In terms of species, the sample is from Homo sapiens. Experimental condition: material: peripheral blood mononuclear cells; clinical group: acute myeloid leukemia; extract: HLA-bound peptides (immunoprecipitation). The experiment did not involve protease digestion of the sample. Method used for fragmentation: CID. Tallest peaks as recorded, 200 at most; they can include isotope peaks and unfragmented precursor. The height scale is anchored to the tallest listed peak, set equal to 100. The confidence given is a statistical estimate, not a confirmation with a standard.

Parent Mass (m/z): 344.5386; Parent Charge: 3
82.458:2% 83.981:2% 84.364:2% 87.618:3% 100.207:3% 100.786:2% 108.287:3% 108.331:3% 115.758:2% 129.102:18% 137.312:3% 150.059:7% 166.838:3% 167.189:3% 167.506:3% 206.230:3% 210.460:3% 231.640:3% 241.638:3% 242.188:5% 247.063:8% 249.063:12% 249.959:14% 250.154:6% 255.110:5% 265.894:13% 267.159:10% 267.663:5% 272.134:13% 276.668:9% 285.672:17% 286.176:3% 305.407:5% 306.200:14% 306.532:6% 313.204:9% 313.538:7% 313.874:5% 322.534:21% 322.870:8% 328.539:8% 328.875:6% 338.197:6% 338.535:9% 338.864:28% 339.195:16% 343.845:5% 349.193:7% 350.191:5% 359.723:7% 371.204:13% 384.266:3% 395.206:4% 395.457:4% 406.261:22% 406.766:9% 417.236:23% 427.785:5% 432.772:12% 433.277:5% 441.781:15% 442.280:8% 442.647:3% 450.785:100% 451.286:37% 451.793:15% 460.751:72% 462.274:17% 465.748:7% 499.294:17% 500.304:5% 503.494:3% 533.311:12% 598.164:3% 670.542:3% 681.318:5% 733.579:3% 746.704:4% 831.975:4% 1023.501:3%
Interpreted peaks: 150.059 (y1); 231.640 (y4 2+); 241.638 (b4-NH3 2+); 250.154 (b4 2+); 255.110 (b2-NH3); 267.159 (y5 2+); 267.663 (y5 2+ isotope); 272.134 (b2); 276.668 (b5-H2O 2+); 285.672 (b5 2+); 286.176 (b5 2+ isotope); 338.535 (parent-H2O 3+); 338.864 (parent-NH3 3+); 339.195 (parent-NH3 3+ isotope); 349.193 (y3); 371.204 (b3); 406.261 (b7 2+); 406.766 (b7 2+ isotope); 432.772 (b8-H2O 2+); 433.277 (b8-H2O 2+ isotope); 441.781 (b8 2+); 442.280 (b8 2+ isotope); 462.274 (y4); 499.294 (b4); 533.311 (y5)
Best hit: DRVKALKAM [firm]
Molecular formula: C44H82N14O12S
Calculated mass: 1030.5957 Da
Matched intensity: 34%
Backbone bonds with an ion: 7 of 8
Protein: Nucleolar transcription factor 1 (UBTF, P17480)
Organism: Homo sapiens
Residues the ladder does not order: D1-R2